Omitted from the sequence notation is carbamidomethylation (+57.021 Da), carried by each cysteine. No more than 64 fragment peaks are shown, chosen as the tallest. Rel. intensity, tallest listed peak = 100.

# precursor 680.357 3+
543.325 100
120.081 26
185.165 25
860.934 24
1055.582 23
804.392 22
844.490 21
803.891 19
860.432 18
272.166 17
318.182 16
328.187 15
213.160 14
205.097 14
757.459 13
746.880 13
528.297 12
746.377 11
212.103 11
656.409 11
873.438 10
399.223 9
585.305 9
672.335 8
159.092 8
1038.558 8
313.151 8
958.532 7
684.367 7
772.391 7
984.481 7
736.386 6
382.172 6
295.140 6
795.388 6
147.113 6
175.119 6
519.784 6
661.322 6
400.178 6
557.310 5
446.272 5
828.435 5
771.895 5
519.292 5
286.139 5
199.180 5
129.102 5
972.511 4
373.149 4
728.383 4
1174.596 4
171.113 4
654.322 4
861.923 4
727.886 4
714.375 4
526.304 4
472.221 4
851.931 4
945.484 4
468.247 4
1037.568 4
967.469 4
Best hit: VLDAWSPTNPNSTIPALSR (prob. 99%)
Modified residues: none
Chemical formula: C90H143N25O29
Calculated mass: 2038.0484 Da
Intensity explained: 60%
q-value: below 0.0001
Identified fragments: imm(W) at 159.092, y1 at 175.119, a2 at 185.165, NP internal at 212.103, b2 at 213.160, y5^2+ at 272.166, SPT internal at 286.139, PTN-H2O internal at 295.140, PTN internal at 313.151, b3 at 328.187, DAW internal at 373.149, b4 at 399.223, y4 at 446.272, WSPT internal at 472.221, y10-H2O^2+ at 519.292, y10-NH3^2+ at 519.784, y5-NH3 at 526.304, y10^2+ at 528.297, y5 at 543.325, a5 at 557.310, b5 at 585.305, b6-H2O at 654.322, y6 at 656.409, b6 at 672.335, y13^2+ at 684.367, y14^2+ at 727.886, y14^2+ isotope at 728.383, y7 at 757.459, y8 at 844.490, y9 at 958.532, b9 at 984.481, y10-H2O at 1037.568, y10-NH3 at 1038.558, y10 at 1055.582
Looks chimeric with: FGILDGLM[Oxidation]TTVHSTTATQK (3+), giving y1 at 147.113, b2 at 205.097, b3 at 318.182, y7 at 736.386, y8 at 873.438, y9 at 972.511

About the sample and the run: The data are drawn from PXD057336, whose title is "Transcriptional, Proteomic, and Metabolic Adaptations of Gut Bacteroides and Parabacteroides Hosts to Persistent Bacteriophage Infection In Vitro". Digestion protease: trypsin. Which instrument and fragmentation? Orbitrap Exploris 480 and HCD.